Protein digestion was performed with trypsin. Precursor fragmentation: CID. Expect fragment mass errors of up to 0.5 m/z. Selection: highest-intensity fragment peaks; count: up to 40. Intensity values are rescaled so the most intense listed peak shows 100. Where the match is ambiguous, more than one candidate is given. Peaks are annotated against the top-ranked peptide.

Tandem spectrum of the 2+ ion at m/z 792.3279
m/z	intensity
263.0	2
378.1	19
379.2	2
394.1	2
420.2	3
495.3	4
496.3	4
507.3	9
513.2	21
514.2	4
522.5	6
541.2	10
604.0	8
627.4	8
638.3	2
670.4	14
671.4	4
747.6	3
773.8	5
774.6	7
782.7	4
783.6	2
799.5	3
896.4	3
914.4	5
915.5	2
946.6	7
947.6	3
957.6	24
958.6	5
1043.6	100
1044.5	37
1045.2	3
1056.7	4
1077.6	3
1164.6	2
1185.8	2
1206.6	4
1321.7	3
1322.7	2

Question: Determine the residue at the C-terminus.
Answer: Arginine, written R.

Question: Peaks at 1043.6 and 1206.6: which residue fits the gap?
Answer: Here the gap is 163.0, a match for tyrosine (Y) with its residue mass of 163.1.

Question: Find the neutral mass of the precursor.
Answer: 1582.641 Da [(m/z − 1.00728) × 2].

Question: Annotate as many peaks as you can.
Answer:
  378.1 b3
  379.2 b3 13C
  420.2 y4
  507.3 y5
  513.2 a4 or y9-H2O++
  522.5 y9++
  541.2 b4
  604.0 y10++
  638.3 b5
  670.4 y6
  671.4 y6 13C
  799.5 y7
  896.4 b7-H2O
  914.4 b7
  915.5 b7 13C
  946.6 y8
  947.6 y8 13C
  1043.6 y9
  1044.5 y9 13C
  1077.6 b8
  1164.6 b9
  1206.6 y10
  1321.7 y11
  1322.7 y11 13C

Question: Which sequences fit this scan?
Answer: FDDYPFEYSGGMR, probability 99%

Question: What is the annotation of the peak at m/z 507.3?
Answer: The ion observed at m/z 507.3 is y5. It represents the last 5 residues (SGGMR), charge 1+.

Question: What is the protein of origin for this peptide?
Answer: Oligopeptide transport system ATP-binding protein (SAMN02745229_00300, A0A1M5QFY1, Butyrivibrio fibrisolvens), residues 386 to 398.

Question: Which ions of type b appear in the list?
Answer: b3, b4, b5, b7, b8 and b9.

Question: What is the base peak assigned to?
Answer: m/z 1043.6: y9, the last 9 residues (PFEYSGGMR), charge 1+.